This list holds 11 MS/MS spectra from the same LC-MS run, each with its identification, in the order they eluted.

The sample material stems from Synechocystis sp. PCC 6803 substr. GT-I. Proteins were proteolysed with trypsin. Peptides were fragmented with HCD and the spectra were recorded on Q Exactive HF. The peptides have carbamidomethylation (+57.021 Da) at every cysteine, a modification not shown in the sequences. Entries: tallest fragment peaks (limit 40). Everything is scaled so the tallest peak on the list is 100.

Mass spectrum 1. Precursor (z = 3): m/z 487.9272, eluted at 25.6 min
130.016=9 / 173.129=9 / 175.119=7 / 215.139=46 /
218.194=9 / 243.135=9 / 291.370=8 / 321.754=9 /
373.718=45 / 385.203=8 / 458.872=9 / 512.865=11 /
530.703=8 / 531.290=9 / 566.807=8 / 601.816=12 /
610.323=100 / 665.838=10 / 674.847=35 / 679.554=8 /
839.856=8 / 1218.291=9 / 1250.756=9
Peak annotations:
y1 +R: 175.119
y7++: 373.718
y10++ +TVD: 531.290
y11++ +A: 566.807
y12++ +S: 610.323
y13++ +E: 674.847
b2 +LE: 243.135
y12-NH3++: 601.816
y13-H2O++: 665.838
a2: 215.139
Proposed peptide: LESATVDSLGSARR
Match confidence: 0.90
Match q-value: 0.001; Observed mass: 1460.760 Da

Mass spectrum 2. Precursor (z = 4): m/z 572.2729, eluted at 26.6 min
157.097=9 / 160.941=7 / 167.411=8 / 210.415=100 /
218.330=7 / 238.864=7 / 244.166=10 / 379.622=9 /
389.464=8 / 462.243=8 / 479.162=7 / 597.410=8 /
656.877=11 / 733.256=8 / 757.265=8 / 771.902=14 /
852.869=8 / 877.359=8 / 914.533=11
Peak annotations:
y2 +PK: 244.166
y5 +KPK: 597.410
y8 +STE: 914.533
y12++: 656.877
y14++ +DD: 771.902
b2 +GV: 157.097
Proposed peptide: GVDGDNDADDGDLLSTEKPKPK
Match confidence: 0.90
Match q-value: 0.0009; Observed mass: 2285.062 Da

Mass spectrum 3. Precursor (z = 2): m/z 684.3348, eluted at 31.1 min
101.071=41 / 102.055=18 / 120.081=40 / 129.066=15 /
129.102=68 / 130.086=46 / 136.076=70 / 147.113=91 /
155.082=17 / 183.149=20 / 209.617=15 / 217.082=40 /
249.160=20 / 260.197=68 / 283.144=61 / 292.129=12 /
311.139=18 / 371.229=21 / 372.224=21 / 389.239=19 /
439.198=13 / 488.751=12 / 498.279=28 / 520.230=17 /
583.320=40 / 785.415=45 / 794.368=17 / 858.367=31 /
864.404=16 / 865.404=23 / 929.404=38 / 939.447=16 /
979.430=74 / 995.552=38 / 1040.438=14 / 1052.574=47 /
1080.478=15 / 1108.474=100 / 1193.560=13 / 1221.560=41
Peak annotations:
y1 +K: 147.113
y2 +L: 260.197
y3 +E: 389.239
y8++: 488.751
b7: 864.404
b8 +D: 979.430
b9 +E: 1108.474
b10 +L: 1221.560
y1-H2O: 129.102
y1-NH3: 130.086
y3-H2O: 371.229
a2: 249.160
a9: 1080.478
a10: 1193.560
imm(E): 102.055
imm(Y): 136.076
Proposed peptide: YLDRNAMDELK
Match confidence: 0.99
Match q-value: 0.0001; Observed mass: 1366.655 Da
Another precursor seems to contribute: TDVGPITTPNPQK, charge 2, m/z 684.36; its peaks: b2 217.082, y3 372.224, y5 583.320, y7 785.415, y9 995.552, y10 1052.574

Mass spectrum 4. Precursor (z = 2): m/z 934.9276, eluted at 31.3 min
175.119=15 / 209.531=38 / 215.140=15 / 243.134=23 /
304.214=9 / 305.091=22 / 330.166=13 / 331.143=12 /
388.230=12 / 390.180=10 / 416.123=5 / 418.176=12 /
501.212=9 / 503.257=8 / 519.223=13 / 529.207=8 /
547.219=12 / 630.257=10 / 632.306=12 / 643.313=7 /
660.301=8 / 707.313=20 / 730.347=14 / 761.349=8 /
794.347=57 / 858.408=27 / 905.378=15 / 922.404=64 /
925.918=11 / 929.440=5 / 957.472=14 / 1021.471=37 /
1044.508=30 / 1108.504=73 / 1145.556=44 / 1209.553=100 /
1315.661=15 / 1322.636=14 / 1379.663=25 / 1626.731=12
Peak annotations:
y1 +R: 175.119
y3 +NV: 388.230
y4 +D: 503.257
y6 +GM(ox): 707.313
y7 +S: 794.347
y8 +Q: 922.404
y9 +V: 1021.471
y10 +S: 1108.504
y11 +T: 1209.553
y12 +L: 1322.636
y13 +G: 1379.663
y15 +SC: 1626.731
b2 +LE: 243.134
b3 +S: 330.166
b5 +CG: 547.219
b6 +L: 660.301
b7 +T: 761.349
y6-CH4SO: 643.313
y7-CH4SO: 730.347
y8-CH4SO: 858.408
y8-NH3: 905.378
y9-CH4SO: 957.472
y10-CH4SO: 1044.508
y11-CH4SO: 1145.556
y13-CH4SO: 1315.661
b5-H2O: 529.207
b9-H2O: 929.440
a2: 215.140
a5: 519.223
a6: 632.306
precursor-H2O++: 925.918
SCG internal: 305.091
CGL internal: 331.143
SCGL internal: 418.176
Proposed peptide: LESCGLTSVQSGM(ox)DNVR
Match confidence: 0.99
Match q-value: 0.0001; Observed mass: 1867.841 Da

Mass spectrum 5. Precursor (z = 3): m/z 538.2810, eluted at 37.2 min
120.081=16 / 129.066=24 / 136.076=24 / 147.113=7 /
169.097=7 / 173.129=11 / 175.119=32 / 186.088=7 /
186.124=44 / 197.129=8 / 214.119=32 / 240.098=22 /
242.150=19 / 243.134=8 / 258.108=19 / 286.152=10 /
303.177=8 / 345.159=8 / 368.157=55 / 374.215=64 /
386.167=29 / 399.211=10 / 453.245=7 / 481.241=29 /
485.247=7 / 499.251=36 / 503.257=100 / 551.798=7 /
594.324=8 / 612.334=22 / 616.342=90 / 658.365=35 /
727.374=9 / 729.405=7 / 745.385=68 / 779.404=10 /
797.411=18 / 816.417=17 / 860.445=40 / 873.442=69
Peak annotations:
y1 +R: 175.119
y2 +Q: 303.177
y3 +A: 374.215
y4 +E: 503.257
y5 +L: 616.342
y6 +E: 745.385
y7 +A: 816.417
y8 +G: 873.442
b2 +EQ: 258.108
b3 +Q: 386.167
b4 +I: 499.251
b5 +L: 612.334
b7 +QG: 797.411
y2-NH3: 286.152
y4-H2O: 485.247
y6-H2O: 727.374
b2-H2O: 240.098
b3-H2O: 368.157
b4-H2O: 481.241
b5-H2O: 594.324
b7-H2O: 779.404
GA internal: 129.066
QG internal: 186.088
QI internal: 242.150
EL internal: 243.134
Proposed peptide: EQQILQGAELEAQR
Match confidence: 0.99
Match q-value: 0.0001; Observed mass: 1611.821 Da

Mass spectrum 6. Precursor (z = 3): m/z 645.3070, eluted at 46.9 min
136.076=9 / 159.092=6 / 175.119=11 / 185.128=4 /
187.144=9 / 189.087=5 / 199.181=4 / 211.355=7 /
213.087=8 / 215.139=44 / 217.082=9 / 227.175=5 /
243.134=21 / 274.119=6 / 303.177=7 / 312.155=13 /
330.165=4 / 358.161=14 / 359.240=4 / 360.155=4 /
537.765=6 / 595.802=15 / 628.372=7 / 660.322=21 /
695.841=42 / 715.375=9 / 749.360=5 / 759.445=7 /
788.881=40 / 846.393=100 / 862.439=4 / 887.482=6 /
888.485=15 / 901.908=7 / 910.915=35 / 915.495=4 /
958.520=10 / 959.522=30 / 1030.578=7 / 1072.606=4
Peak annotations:
y1 +R: 175.119
y3 +AI: 359.240
y6 +CTE: 749.360
y10++: 595.802
y11++ +E: 660.322
y12++ +A: 695.841
y13++ +W: 788.881
y14++ +D: 846.393
y15++ +E: 910.915
b2 +LE: 243.134
b3 +D: 358.161
y15-H2O++: 901.908
a2: 215.139
a3: 330.165
AI internal: 185.128
imm(W): 159.092
Proposed peptide: LEDWAEAVRDCTEAIR
Match confidence: 0.99
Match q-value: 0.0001; Observed mass: 1932.899 Da

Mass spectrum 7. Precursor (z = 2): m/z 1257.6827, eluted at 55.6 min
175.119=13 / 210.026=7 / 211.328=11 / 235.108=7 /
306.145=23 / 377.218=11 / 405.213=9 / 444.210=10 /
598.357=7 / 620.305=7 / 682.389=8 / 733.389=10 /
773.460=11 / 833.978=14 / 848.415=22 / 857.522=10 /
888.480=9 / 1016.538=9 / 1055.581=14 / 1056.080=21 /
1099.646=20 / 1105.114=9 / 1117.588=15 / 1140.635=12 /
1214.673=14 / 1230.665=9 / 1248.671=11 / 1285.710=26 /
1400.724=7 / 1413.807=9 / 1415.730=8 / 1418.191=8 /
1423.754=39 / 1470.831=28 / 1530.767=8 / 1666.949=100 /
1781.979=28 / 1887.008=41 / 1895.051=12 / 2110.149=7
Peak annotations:
y1 +R: 175.119
y7: 857.522
y9 +LE: 1099.646
y10 +D: 1214.673
y11 +A: 1285.710
y12 +K: 1413.807
y13 +G: 1470.831
y15 +PV: 1666.949
y15++: 833.978
y16 +D: 1781.979
y17 +L: 1895.051
y19 +SQ: 2110.149
y19++: 1055.581
y20++ +V: 1105.114
y21++ +A: 1140.635
b2 +YA: 235.108
b3 +A: 306.145
b4 +V: 405.213
b6 +SQ: 620.305
b7 +L: 733.389
b8 +D: 848.415
b14: 1415.730
a4: 377.218
precursor-H2O++: 1248.671
SQLD internal: 444.210
y19++ M+1: 1056.080
Proposed peptide: YAAVSQLDPVGKADLEQSLQLLR
Match confidence: 0.99
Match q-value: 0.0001; Observed mass: 2513.351 Da

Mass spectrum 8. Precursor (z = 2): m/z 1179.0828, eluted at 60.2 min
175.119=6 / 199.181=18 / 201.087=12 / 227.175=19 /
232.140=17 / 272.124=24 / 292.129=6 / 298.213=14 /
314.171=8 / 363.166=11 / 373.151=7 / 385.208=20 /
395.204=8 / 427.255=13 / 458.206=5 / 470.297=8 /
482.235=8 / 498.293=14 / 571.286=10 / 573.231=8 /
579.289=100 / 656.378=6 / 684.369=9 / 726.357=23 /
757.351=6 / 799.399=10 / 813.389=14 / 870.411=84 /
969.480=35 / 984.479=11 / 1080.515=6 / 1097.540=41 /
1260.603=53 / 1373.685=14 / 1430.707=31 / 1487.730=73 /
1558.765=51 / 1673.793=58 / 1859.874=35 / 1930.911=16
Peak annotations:
y1 +R: 175.119
y2 +G: 232.140
y3 +Y: 395.204
y4 +S: 482.235
y5 +P: 579.289
y6 +F: 726.357
y7 +S: 813.389
y8 +G: 870.411
y9 +V: 969.480
y10 +Q: 1097.540
y12 +LY: 1373.685
y13 +G: 1430.707
y15 +AG: 1558.765
y16 +D: 1673.793
y17 +W: 1859.874
y18 +A: 1930.911
b2 +LI: 227.175
b3 +A: 298.213
b4 +E: 427.255
b5 +A: 498.293
b6 +W: 684.369
b7 +D: 799.399
b10 +AGG: 984.479
y10-NH3: 1080.515
a2: 199.181
a5: 470.297
a6: 656.378
AE internal: 201.087
AEA internal: 272.124
YQ internal: 292.129
IAE internal: 314.171
AWD internal: 373.151
IAEA internal: 385.208
AEAW internal: 458.206
Proposed peptide: LIAEAWDAGGLYQVGSFPSYGR
Match confidence: 0.99
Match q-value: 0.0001; Observed mass: 2356.151 Da

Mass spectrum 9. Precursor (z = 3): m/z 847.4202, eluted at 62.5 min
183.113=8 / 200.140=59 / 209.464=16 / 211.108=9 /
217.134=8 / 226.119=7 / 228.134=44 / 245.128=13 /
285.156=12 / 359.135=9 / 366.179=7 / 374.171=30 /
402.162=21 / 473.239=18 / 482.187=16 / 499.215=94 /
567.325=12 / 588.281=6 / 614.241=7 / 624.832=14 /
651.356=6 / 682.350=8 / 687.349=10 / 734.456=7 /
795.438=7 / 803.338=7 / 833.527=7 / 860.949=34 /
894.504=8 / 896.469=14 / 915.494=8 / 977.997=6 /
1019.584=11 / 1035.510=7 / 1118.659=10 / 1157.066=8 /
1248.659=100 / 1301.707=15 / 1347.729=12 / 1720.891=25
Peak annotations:
y4: 567.325
y5 +D: 682.350
y6 +L: 795.438
y7 +V: 894.504
y10 +PQE: 1248.659
y10++: 624.832
y11 +V: 1347.729
y14 +PFE: 1720.891
y14++: 860.949
y15++ +A: 896.469
y16++ +Y: 977.997
y17++ +D: 1035.510
y19++ +GW: 1157.066
b2 +NL: 228.134
b3 +G: 285.156
b2-NH3: 211.108
b7-NH3: 803.338
a2: 200.140
PF-CO internal: 217.134
PQ internal: 226.119
PF internal: 245.128
GWD internal: 359.135
PFE internal: 374.171
PFEV internal: 473.239
Proposed peptide: NLGWDYAPFEVPQEVLDYTRK
Match confidence: 0.99
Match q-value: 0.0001; Observed mass: 2539.239 Da

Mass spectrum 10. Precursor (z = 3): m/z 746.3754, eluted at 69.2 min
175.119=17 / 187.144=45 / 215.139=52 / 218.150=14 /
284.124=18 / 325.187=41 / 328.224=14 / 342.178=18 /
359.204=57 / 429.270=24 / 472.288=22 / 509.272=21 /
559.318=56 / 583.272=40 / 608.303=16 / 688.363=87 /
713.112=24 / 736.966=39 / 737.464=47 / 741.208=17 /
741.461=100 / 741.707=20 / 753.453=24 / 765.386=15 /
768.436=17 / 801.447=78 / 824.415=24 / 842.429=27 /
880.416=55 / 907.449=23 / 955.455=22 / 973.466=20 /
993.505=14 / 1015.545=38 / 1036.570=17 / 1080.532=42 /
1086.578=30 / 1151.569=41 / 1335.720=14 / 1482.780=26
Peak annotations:
y2 +AK: 218.150
y4 +YQ: 509.272
y6 +QQ: 765.386
y7 +D: 880.416
y8 +L: 993.505
y9 +S: 1080.532
y10 +A: 1151.569
b8: 842.429
b9 +M: 973.466
b8-H2O: 824.415
b9-H2O: 955.455
Proposed peptide: QGLAEIETMIASLDQQYQAK
Match confidence: 0.90
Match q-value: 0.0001; Observed mass: 2236.104 Da

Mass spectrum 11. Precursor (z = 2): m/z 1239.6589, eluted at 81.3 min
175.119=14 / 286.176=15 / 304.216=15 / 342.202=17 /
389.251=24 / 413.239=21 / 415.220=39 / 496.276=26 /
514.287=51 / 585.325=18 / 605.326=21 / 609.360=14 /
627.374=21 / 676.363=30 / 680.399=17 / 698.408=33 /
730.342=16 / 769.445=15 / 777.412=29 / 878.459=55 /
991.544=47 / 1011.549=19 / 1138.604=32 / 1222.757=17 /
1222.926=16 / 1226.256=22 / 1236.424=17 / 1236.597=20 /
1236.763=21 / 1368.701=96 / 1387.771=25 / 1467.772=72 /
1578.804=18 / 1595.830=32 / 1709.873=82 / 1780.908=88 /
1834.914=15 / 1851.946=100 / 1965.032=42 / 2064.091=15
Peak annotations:
y1 +R: 175.119
y3 +LT: 389.251
y5 +TD: 605.326
y6 +A: 676.363
y7 +T: 777.412
y8 +T: 878.459
y9 +L: 991.544
y10 +F: 1138.604
y12 +ET: 1368.701
y13 +V: 1467.772
y14 +Q: 1595.830
y15 +N: 1709.873
y16 +A: 1780.908
y17 +A: 1851.946
y18 +L: 1965.032
y19 +V: 2064.091
b3 +TAL: 286.176
b4 +E: 415.220
b5 +V: 514.287
b6 +L: 627.374
b7 +A: 698.408
b8 +A: 769.445
b10 +NQ: 1011.549
y14-NH3: 1578.804
y17-NH3: 1834.914
b5-H2O: 496.276
b6-H2O: 609.360
b7-H2O: 680.399
LEV internal: 342.202
ALEV internal: 413.239
Proposed peptide: TALEVLAANQVETFLTTATDLTR
Match confidence: 0.99
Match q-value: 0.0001; Observed mass: 2477.303 Da